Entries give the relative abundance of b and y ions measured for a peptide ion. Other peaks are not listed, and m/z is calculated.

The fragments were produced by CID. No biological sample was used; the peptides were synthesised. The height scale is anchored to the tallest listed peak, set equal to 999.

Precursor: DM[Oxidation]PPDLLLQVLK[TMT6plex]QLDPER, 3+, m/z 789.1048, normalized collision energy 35
263.07 44 b2+
401.21 55 y3+
516.24 22 y4+
557.82 11 y7++
614.37 22 y8++
629.33 22 y5+
663.90 11 y9++
685.29 11 b6+
727.93 11 y10++
757.38 66 y6+
841.01 33 y12++
868.99 22 b13++
897.56 44 y13++
925.54 22 b14++
983.05 55 b15++
1003.60 99 y15++
1052.12 999 y16++

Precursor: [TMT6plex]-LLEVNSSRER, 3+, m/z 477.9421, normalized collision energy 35
175.12 170 y1+
230.63 80 y3++
274.15 20 y4++
304.16 50 y2+
317.67 40 y5++
343.25 130 b1+
374.69 50 y6++
424.22 999 y7++
456.34 230 b2+
460.26 40 y3+
488.74 20 y8++
545.29 160 y9++
547.29 20 y4+
564.83 190 b8++
585.38 979 b3+
629.35 679 b9++
634.33 40 y5+
684.45 170 b4+
748.37 20 y6+
798.49 50 b5+

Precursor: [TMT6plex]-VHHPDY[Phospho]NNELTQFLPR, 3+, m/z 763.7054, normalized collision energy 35
272.17 300 y2+
302.18 60 b3++
329.24 140 b1+
330.70 30 y5++
381.22 10 y6++
385.26 160 y3+
408.22 160 b5++
466.30 390 b2+
502.28 20 y8++
529.74 140 b6++
532.32 280 y4+
559.30 90 y9++
586.76 200 b7++
603.36 999 b3+
616.33 30 y10++
643.78 300 b8++
660.38 290 y5+
700.41 270 b4+
708.30 949 b9++
737.84 480 y11++
795.35 40 y12++
815.44 150 b5+
843.88 949 y13++
874.51 440 y7+
879.40 180 b12++
912.41 150 y14++
952.93 390 b13++
980.94 50 y15++
1003.56 170 y8+
1009.47 330 b14++
1058.00 60 b15++
1058.47 80 b6+
1117.60 80 y9+
1172.51 30 b7+
1231.64 70 y10+
1286.55 20 b8+
1415.59 30 b9+
1474.67 50 y11+
1528.68 20 b10+
1589.70 40 y12+
1686.75 20 y13+

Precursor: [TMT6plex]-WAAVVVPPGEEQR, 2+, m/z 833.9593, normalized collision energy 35
303.18 70 y2+
416.25 160 b1+
432.22 50 y3+
487.29 200 b2+
558.32 360 b3+
618.28 40 y5+
657.39 490 b4+
715.34 60 y6+
756.46 729 b5+
812.39 999 y7+
855.53 729 b6+
911.46 320 y8+
1010.53 390 y9+
1109.59 210 y10+
1180.63 200 y11+
1235.70 20 b10+
1251.67 220 y12+
1364.74 40 b11+
1492.80 10 b12+

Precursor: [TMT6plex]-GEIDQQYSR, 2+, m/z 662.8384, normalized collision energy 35
287.19 20 b1+
416.23 160 b2+
425.21 20 y3+
529.32 100 b3+
553.27 30 y4+
644.35 999 b4+
681.33 859 y5+
772.40 80 b5+
796.36 50 y6+
900.46 150 b6+
909.44 100 y7+
1038.49 20 y8+
1063.53 60 b7+
1150.56 60 b8+

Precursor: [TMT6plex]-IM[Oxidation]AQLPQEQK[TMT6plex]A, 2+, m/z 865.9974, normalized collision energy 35
343.25 110 b1+
447.31 60 y2+
490.29 60 b2+
561.33 40 b3+
575.37 130 y3+
689.39 180 b4+
694.87 20 y10++
704.41 60 y4+
802.47 350 b5+
821.47 280 b10++
832.47 20 y5+
929.53 999 y6+
1027.58 20 b7+
1042.61 220 y7+
1156.62 90 b8+
1170.67 80 y8+
1241.71 120 y9+
1284.68 30 b9+
1388.74 80 y10+